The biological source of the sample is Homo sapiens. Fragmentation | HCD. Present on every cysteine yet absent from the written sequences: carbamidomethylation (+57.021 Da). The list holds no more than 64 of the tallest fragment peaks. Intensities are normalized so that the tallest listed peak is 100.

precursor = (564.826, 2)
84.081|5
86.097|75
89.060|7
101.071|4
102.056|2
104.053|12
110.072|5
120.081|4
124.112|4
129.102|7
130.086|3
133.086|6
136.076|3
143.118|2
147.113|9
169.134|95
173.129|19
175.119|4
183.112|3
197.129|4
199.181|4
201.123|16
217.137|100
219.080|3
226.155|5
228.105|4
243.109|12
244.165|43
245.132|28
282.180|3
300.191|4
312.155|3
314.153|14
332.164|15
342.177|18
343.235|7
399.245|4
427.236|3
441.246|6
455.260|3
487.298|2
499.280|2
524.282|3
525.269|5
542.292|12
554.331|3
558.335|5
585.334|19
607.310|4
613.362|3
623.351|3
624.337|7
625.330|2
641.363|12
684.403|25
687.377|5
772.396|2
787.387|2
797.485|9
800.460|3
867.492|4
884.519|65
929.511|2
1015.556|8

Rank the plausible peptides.
LMSLVNQVPK
Assignment confidence: 0.99

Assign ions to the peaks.
y1: 147.113
y2: 244.165
y3: 343.235
y5: 585.334
y6: 684.403
y7: 797.485
y7(2+): 399.245
y8: 884.519
y9: 1015.556
b2: 245.132
b3: 332.164
y1-H2O: 129.102
y1-NH3: 130.086
y2-H2O: 226.155
y9-H2O(2+): 499.280
b3-H2O: 314.153
b4-H2O: 427.236
a2: 217.137
VP-CO internal: 169.134
SL-CO internal: 173.129
SL-H2O internal: 183.112
VP internal: 197.129
SL internal: 201.123
MS internal: 219.080
NQ internal: 243.109
SLV-H2O internal: 282.180
SLV internal: 300.191
VNQ internal: 342.177
VNQV internal: 441.246
LVNQ internal: 455.260
immonium K-NH3: 84.081
immonium L/I: 86.097
immonium Q: 101.071
immonium M: 104.053

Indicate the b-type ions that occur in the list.
b2 and b3.

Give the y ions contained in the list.
y1, y2, y3, y5, y6, y7, y8 and y9.